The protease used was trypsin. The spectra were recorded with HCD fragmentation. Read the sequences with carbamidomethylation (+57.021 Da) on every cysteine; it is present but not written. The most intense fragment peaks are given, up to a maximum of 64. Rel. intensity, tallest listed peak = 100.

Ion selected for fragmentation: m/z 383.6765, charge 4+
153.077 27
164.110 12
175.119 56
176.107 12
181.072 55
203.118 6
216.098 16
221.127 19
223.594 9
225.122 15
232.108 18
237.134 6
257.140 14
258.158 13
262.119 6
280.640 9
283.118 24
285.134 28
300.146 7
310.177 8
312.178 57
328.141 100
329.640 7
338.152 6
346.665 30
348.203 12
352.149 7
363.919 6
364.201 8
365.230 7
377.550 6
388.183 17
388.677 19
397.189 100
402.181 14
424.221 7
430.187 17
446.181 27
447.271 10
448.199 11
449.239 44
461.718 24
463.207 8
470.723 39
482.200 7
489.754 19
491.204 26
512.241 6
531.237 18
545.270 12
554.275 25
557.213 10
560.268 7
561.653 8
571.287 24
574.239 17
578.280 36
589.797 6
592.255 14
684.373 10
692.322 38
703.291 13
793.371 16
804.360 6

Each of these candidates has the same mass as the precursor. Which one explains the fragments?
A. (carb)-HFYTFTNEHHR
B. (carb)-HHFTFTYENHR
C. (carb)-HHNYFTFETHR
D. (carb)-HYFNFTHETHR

A = (carb)-HFYTFTNEHHR. Matched b and y ions: 14 for A, 3 for B, 3 for C and 4 for D.

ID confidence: firm
Interpreted peaks: a1 = 153.077; y1 = 175.119; b1 = 181.072; int TN = 216.098; y3++ = 225.122; y4-H2O++ = 280.640; a2 = 300.146; y2 = 312.178; b2 = 328.141; y5-NH3++ = 338.152; y5++ = 346.665; y6-H2O++ = 388.183; y6-NH3++ = 388.677; y6++ = 397.189; y3 = 449.239; y7-H2O++ = 461.718; a3 = 463.207; y7++ = 470.723; int TNEH = 482.200; b3 = 491.204; y8-H2O++ = 512.241; y4-H2O = 560.268; b4-H2O = 574.239; y4 = 578.280; b4 = 592.255; y5 = 692.322; y6 = 793.371